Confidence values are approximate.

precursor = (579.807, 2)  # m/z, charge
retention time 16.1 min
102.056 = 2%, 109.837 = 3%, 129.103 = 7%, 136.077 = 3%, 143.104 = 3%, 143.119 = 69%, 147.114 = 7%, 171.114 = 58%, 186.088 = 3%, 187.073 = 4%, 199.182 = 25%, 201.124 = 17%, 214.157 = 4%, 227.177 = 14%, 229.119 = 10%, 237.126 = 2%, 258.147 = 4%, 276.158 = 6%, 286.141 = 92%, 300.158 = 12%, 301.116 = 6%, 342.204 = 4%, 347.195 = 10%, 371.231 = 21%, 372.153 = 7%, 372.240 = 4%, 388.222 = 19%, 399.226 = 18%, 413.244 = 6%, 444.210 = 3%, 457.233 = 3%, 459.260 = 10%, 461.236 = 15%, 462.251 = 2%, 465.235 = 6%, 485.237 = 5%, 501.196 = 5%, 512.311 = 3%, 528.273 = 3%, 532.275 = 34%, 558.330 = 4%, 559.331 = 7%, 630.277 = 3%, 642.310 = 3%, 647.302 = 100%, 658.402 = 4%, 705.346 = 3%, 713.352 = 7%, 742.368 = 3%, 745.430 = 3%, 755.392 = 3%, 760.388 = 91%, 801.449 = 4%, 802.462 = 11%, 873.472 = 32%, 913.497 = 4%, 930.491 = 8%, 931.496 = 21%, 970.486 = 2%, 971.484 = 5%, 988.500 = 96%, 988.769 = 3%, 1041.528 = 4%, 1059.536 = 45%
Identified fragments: 147.114: y1, 276.158: y2, 347.195: y3, 461.236: y4, 532.275: y5, 647.302: y6, 760.388: y7, 873.472: y8, 988.500: y9, 1059.536: y10, 171.114: b2, 286.141: b3, 399.226: b4, 512.311: b5, 129.103: y1-H2O, 444.210: y4-NH3, 630.277: y6-NH3, 970.486: y9-H2O, 1041.528: y10-H2O, 143.119: a2, 258.147: a3, 371.231: a4, 186.088: int(AN), 187.073: int(AD), 201.124: int(DL-CO), 229.119: int(DL), 300.158: int(ADL), 301.116: int(DAN), 342.204: int(DLI), 372.153: int(DANA), 457.233: int(DLID), 102.056: imm(E)
ID: VADLIDANAEK, high, 99%
Molecular formula: C49H83N13O19
Explained intensity: 79%
Cleavages seen: 10 of 10
Source protein: Aldehyde dehydrogenase B (DEACI_0771, A0A8S0WW96)
Location: 77-87
Probably co-isolated: LLEGSVVAPGSK, charge 2, m/z 578.84; its peaks: 227.177: b2, 388.222: y4, 413.244: b4, 459.260: y5, 558.330: y6, 801.449: y9, 930.491: y10

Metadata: The specimen is from Acididesulfobacillus acetoxydans. Digestion enzyme: trypsin. Spectra from Orbitrap Exploris 480, fragmentation method HCD.